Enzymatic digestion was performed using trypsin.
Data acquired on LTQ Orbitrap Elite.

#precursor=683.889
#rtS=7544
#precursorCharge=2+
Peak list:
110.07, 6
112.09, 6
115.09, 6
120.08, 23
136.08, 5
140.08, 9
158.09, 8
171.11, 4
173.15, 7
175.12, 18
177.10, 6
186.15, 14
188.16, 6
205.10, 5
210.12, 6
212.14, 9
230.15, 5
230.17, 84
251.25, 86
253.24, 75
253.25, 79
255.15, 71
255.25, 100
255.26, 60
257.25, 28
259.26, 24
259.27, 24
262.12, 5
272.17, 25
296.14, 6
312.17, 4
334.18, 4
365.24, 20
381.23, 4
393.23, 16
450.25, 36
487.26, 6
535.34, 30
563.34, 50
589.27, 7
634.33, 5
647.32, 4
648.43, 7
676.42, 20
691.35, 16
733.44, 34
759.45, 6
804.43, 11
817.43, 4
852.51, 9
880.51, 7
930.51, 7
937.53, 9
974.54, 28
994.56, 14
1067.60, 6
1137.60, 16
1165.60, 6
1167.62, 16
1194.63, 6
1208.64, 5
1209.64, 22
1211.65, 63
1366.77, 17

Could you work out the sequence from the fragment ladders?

The 2+ precursor at m/z 683.889 corresponds to a neutral mass of 1365.763 Da.

We read the y series from the C-terminus, starting from water plus a proton (19.018):
y1 175.12: +156.10 = R
y2 272.17: +97.05 = P
y? 487.26: +215.09 = a gap that fits N + T, or Q + S (order open)
y? 634.33: +147.07 = F
y? 691.35: +57.02 = G
y? 804.43: +113.08 = L/I
y? 974.54: +170.11 = a gap that fits A + V, or G + L/I (order open)
How far from the last y ion to MH+? 392.23 = Y with the terminal +229.16

b series, N-terminal residue first, counted from a proton (1.007):
b1 393.23: +392.22 = Y with the terminal +229.16
b2 450.25: +57.02 = G
b3 563.34: +113.09 = L/I
b4 676.42: +113.08 = L/I
b5 733.44: +57.02 = G
b6 880.51: +147.07 = F
b7 937.53: +57.02 = G
b8 994.56: +57.03 = G
Going from the last b ion to the whole peptide (MH+ minus water): 354.20 = an unassigned stretch

From b 994.56, y 272.17 and the neutral mass: 101.05 = T

(+229.16)-YGLIGFGGTPR, calculated mass 1365.761 Da, is the peptide that was matched. Caveat: nothing in these steps tells L from I.

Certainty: confident
What each peak is:
cleaved tag: 230.17
y2-NH3+: 255.15
b3+: 563.34
b2+: 450.25
b5+: 733.44
a3+: 535.34
y10+: 974.54
y2+: 272.17
imm(F): 120.08
b4+: 676.42
a1+: 365.24
y1+: 175.12
precursor+: 1366.77
y7+: 691.35
b1+: 393.23
b8+: 994.56
y8+: 804.43
b7+: 937.53
a6+: 852.51
y1-NH3+: 158.09
b6+: 880.51
a4+: 648.43
imm(R-NH3): 112.09
y5+: 487.26
imm(Y): 136.08
y6+: 634.33
int(GFG): 262.12